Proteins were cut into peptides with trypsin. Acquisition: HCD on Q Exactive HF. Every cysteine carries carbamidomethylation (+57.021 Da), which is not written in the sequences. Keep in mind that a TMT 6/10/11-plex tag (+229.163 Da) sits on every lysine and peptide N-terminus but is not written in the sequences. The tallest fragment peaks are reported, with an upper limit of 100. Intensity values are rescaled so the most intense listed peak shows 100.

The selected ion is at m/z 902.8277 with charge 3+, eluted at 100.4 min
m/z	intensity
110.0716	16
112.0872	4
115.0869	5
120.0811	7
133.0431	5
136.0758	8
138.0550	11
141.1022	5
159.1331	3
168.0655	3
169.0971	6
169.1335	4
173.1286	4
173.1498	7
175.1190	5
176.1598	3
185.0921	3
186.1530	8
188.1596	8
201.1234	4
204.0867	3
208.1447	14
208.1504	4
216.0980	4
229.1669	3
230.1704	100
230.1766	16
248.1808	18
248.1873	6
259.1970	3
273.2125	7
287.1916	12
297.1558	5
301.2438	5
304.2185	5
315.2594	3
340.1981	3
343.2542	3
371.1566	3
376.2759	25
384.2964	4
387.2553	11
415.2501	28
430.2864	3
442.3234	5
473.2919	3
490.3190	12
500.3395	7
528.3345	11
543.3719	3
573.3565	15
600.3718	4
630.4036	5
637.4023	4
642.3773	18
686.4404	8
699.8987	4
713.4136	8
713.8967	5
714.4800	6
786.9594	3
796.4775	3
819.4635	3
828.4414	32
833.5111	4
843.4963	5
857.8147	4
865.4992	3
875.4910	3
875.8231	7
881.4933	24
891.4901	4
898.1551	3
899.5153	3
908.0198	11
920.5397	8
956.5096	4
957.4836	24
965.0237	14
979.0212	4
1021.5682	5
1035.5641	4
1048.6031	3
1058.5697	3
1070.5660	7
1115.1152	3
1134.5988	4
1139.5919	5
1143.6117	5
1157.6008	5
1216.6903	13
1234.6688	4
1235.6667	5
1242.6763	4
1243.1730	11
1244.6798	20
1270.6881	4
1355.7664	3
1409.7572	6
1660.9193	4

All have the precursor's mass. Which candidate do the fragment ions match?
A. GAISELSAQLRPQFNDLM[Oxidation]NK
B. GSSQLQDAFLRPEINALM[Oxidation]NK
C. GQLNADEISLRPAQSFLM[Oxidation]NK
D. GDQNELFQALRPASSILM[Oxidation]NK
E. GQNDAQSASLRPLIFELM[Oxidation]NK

Option C: GQLNADEISLRPAQSFLM[Oxidation]NK.

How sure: very strong, 99%
Peak identities: 376.2759: y1, 490.3190: y2, 875.4910: y13²⁺, 287.1916: b1, 415.2501: b2, 528.3345: b3, 642.3773: b4, 713.4136: b5, 828.4414: b6, 957.4836: b7, 1070.5660: b8, 1157.6008: b9, 1270.6881: b10, 713.8967: b11²⁺, 979.0212: b16²⁺, 1035.5641: b17²⁺, 473.2919: y2-NH3, 573.3565: y3-CH4SO, 686.4404: y4-CH4SO, 833.5111: y5-CH4SO, 920.5397: y6-CH4SO, 1048.6031: y7-CH4SO, 1216.6903: y9-CH4SO, 843.4963: y13-CH4SO²⁺, 1139.5919: b9-H2O, 1409.7572: b11-NH3, 259.1970: a1, 387.2553: a2, 500.3395: a3, 881.4933: parent-CH4SO³⁺, 297.1558: internal PAQ, 112.0872: imm R-NH3, 120.0811: imm F, 230.1704: intact tag